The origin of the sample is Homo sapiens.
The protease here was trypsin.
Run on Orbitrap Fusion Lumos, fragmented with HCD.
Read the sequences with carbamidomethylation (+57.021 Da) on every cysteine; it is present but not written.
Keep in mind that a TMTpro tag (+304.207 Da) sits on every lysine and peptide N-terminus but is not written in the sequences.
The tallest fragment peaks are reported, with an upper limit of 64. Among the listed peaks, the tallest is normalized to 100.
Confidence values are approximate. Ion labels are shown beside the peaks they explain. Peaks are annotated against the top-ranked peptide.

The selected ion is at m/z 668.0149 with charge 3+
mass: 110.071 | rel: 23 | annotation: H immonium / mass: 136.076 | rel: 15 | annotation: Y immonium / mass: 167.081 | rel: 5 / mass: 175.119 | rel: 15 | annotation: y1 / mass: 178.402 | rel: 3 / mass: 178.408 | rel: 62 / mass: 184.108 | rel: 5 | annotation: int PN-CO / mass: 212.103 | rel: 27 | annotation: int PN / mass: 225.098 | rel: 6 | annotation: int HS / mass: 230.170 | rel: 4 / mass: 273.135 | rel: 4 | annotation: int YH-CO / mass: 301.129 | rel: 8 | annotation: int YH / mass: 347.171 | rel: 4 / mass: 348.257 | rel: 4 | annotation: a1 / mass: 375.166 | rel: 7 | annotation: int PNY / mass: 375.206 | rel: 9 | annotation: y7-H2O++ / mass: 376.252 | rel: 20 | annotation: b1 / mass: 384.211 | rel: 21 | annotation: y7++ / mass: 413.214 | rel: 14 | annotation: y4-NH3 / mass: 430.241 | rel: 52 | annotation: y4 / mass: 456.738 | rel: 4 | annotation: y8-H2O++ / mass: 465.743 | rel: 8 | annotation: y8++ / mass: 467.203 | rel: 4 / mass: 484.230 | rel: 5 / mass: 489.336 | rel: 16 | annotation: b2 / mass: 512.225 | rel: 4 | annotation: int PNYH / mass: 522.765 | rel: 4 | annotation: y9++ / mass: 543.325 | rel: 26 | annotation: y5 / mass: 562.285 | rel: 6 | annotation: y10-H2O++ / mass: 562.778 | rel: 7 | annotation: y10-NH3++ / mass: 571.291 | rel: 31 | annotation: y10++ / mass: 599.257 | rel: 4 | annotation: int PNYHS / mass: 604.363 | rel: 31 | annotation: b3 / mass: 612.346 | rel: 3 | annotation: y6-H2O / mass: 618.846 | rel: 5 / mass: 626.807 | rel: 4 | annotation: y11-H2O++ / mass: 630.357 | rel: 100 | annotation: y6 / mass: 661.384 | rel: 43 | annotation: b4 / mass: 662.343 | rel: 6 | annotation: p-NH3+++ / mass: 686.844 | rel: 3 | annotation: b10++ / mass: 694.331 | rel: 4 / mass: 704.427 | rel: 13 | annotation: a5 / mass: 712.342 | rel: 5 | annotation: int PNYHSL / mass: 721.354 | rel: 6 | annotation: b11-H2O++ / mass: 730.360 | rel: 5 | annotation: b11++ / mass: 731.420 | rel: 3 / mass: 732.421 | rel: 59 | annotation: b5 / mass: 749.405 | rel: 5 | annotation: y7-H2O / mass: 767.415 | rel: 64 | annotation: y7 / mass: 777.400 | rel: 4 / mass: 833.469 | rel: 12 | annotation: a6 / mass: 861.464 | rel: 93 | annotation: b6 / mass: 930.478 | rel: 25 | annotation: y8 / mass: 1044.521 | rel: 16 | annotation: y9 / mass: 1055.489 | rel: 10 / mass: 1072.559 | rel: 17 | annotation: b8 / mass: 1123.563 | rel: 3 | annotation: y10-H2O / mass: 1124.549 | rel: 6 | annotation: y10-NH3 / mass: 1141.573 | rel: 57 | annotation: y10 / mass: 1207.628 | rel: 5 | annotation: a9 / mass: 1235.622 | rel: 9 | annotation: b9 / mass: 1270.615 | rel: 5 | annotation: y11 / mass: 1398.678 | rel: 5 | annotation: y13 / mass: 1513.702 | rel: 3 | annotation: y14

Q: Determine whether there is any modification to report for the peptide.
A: Yes, namely deamidation on N3.

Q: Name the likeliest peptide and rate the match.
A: ALN(deam)GAEPNYHSLPSAR
Posterior probability: 99%
Alternative assignments: none in contention

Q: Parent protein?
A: Ragulator complex protein LAMTOR1 (LAMTOR1, Q6IAA8), residues 32 to 47.

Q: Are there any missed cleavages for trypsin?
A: Missed sites: 0.